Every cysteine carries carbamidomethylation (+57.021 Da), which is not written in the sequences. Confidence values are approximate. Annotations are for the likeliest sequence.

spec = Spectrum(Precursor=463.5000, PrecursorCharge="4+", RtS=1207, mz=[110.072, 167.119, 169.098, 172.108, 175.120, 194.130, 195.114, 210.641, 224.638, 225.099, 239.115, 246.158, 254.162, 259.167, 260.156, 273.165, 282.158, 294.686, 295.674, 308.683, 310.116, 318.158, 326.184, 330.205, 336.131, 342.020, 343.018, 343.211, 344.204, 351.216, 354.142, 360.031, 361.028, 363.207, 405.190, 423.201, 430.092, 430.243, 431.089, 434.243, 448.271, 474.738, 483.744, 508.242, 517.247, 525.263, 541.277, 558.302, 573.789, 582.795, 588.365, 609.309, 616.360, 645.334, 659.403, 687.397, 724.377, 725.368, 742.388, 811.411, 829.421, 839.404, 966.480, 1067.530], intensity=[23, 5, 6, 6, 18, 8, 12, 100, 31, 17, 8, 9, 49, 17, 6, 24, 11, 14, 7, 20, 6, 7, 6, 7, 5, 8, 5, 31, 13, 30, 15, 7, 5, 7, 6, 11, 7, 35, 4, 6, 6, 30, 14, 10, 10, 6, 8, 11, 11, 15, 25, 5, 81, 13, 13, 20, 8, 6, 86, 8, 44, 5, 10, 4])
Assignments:
y1 175.120
y2 246.158
y3 343.211
y3^2 172.108
y4 430.243
y5 558.302
y6 645.334
y7 742.388
y8 829.421
y9 966.480
y9^2 483.744
y10 1067.530
y11^2 582.795
b2 254.162
b3 351.216
b4 448.271
b4^2 224.638
b5^2 273.165
b6 616.360
b6^2 308.683
b7 687.397
b7^2 344.204
y3-NH3 326.184
y5-NH3 541.277
y7-H2O 724.377
y7-NH3 725.368
y8-H2O 811.411
y9-H2O^2 474.738
y10-H2O^2 525.263
y11-H2O^2 573.789
y12-H2O^2 609.309
a6 588.365
a7 659.403
internal-PP-CO 167.119
internal-PA 169.098
internal-PP 195.114
internal-HS 225.099
internal-TH 239.115
internal-PPPA 363.207
internal-PTHS 423.201
internal-PPPAA 434.243
H immonium 110.072
Top hit: PRPPPAAPTHSPSQSPAR (confidence 0.99)
PTMs: none | Elemental formula: C80H127N27O24 | Calculated mass: 1849.9547 Da | Source protein: Copine-5 (CPNE5, Q9HCH3) | Protein positions: 565-582 | Measured neutral mass: 1849.971 Da

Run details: The analysed material came from Homo sapiens. Proteolytic enzyme: trypsin. Note that fragmentation was by HCD.